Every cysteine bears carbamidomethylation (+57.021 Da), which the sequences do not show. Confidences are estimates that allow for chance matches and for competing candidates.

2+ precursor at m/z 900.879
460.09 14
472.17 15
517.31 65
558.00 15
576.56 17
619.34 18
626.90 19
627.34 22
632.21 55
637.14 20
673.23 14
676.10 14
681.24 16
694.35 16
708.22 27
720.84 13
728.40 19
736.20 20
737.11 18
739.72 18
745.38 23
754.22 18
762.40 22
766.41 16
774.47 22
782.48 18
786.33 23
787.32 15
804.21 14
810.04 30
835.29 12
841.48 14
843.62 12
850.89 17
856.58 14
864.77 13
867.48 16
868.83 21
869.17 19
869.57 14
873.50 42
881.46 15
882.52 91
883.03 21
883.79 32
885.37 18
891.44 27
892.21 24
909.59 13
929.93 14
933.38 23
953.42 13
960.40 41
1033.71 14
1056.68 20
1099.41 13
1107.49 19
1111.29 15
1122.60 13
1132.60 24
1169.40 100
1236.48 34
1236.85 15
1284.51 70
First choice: SM(ox)DSQEFSQIDPDSAK
Estimated probability: 0.90
Runners-up: n/a
Modified residues: oxidation on M2
Formula: C73H113N19O32S
Calculated monoisotopic mass: 1799.7520 Da
Explained intensity: 34%
Cleavages seen: 7 of 15
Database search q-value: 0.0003
From protein: Uncharacterized protein (AB1Y20_018117, A0AB34JQX0)
Precursor neutral mass: 1799.743 Da
Order not shown by the fragments: S1-Q5, P12-K16
Peak annotations:
460.09 14 unknown
472.17 15 unknown
517.31 65 y5
558.00 15 unknown
576.56 17 unknown
619.34 18 unknown
626.90 19 unknown
627.34 22 unknown
632.21 55 y6
637.14 20 unknown
673.23 14 unknown
676.10 14 b6-H2O
681.24 16 unknown
694.35 16 b6
708.22 27 unknown
720.84 13 unknown
728.40 19 y7-NH3
736.20 20 unknown
737.11 18 unknown
739.72 18 unknown
745.38 23 y7
754.22 18 unknown
762.40 22 unknown
766.41 16 unknown
774.47 22 unknown
782.48 18 unknown
786.33 23 unknown
787.32 15 unknown
804.21 14 unknown
810.04 30 unknown
835.29 12 unknown
841.48 14 b7
843.62 12 unknown
850.89 17 unknown
856.58 14 unknown
864.77 13 unknown
867.48 16 unknown
868.83 21 unknown
869.17 19 unknown
869.57 14 unknown
873.50 42 y8
881.46 15 unknown
882.52 91 unknown
883.03 21 unknown
883.79 32 unknown
885.37 18 unknown
891.44 27 unknown
892.21 24 unknown
909.59 13 unknown
929.93 14 unknown
933.38 23 unknown
953.42 13 unknown
960.40 41 y9
1033.71 14 unknown
1056.68 20 unknown
1099.41 13 unknown
1107.49 19 y10
1111.29 15 unknown
1122.60 13 unknown
1132.60 24 unknown
1169.40 100 b10
1236.48 34 y11
1236.85 15 unknown
1284.51 70 b11

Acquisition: Sampled organism(s): Prymnesium parvum. Recorded for this sample: strain: 12B1; material: lyophilized cell pellet; extract: tryptic peptides (urea/SDS lysate). Protein digestion was performed with trypsin. Setup: Orbitrap Fusion, CID. Fragment tolerance: 0.5 m/z.